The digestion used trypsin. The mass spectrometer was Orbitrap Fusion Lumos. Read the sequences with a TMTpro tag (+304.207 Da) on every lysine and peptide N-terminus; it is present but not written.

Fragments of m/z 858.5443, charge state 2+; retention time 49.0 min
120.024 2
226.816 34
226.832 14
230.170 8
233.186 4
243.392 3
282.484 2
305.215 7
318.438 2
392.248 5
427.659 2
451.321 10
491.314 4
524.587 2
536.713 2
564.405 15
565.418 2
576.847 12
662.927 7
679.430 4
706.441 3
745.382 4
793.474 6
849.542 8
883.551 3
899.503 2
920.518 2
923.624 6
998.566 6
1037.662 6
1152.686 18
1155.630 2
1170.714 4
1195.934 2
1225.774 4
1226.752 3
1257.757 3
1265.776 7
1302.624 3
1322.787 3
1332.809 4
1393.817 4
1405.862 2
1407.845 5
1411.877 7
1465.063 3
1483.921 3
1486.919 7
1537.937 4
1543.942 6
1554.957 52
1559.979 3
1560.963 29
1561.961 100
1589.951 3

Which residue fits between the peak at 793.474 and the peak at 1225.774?
The spacing comes out at 432.300. That corresponds to lysine (K) with a TMTpro tag, residue mass 432.302.

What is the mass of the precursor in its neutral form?
Using (m/z − 1.00728) × 2, the mass is 1715.074 Da.

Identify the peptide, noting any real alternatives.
{"SVKNDLK": "very strong, 99%"}

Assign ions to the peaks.
305.215: whole tag, 392.248: b1, 451.321: y1, 491.314: b2, 564.405: y2, 576.847: b5^2, 662.927: y6^2, 679.430: y3, 793.474: y4, 849.542: parent-H2O^2, 923.624: b3, 1037.662: b4, 1152.686: b5, 1225.774: y5, 1265.776: b6